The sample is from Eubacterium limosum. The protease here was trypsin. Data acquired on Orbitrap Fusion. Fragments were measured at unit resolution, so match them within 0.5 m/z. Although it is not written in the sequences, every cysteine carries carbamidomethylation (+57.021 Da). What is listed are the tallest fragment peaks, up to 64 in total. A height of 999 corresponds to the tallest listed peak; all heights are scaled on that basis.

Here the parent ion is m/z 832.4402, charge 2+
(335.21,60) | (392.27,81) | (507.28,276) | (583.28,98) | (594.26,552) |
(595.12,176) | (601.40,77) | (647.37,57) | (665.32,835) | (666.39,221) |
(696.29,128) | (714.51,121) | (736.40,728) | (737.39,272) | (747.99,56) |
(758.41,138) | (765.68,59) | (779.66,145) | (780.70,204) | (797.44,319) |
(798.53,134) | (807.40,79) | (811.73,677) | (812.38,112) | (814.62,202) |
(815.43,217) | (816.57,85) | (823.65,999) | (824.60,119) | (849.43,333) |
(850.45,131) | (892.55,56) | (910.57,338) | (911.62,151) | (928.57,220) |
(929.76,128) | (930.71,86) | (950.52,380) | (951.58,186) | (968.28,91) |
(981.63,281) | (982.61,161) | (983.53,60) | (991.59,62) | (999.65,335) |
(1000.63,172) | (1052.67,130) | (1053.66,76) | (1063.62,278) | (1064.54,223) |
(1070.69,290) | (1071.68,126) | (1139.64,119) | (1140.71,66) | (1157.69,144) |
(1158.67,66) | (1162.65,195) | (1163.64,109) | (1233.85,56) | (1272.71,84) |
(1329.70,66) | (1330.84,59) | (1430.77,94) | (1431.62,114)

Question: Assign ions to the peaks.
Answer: 335.21: y3 +TSK, 392.27: y4 +G, 507.28: y5 +D, 594.26: y6 +S, 665.32: y7 +A, 736.40: y8 +A, 849.43: y9 +L, 950.52: y10 +T, 1063.62: y11 +L, 1162.65: y12 +V, 1233.85: y13 +A, 601.40: b6, 714.51: b7 +L, 815.43: b8 +T, 928.57: b9 +L, 999.65: b10 +A, 1070.69: b11 +A, 1157.69: b12 +S, 1272.71: b13 +D, 1329.70: b14 +G, 1430.77: b15 +T, 647.37: y7-H2O, 583.28: b6-H2O, 797.44: b8-H2O, 910.57: b9-H2O, 981.63: b10-H2O, 1052.67: b11-H2O, 1139.64: b12-H2O, 823.65: precursor-H2O++, 595.12: y6 isotope, 666.39: y7 isotope, 737.39: y8 isotope, 798.53: b8-H2O isotope, 816.57: b8 isotope, 850.45: y9 isotope, 911.62: b9-H2O isotope, 929.76: b9 isotope, 951.58: y10 isotope, 982.61: b10-H2O isotope, 1000.63: b10 isotope, 1064.54: y11 isotope, 1071.68: b11 isotope, 1140.71: b12-H2O isotope, 1158.67: b12 isotope, 1163.64: y12 isotope, 1330.84: b14 isotope

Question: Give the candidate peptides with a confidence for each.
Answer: LSETAVLTLAASDGTSK (prob. 99%)

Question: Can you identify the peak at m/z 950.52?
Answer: Peak at m/z 950.52, assigned y10: the last 10 residues (TLAASDGTSK), charge 1+.

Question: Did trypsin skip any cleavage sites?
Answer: No, none.

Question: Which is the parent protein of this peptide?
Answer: M60 family metallopeptidase (PTZ04_12320, A0ABT5UQ91), residues 102 to 118 (shared; other genes: 2).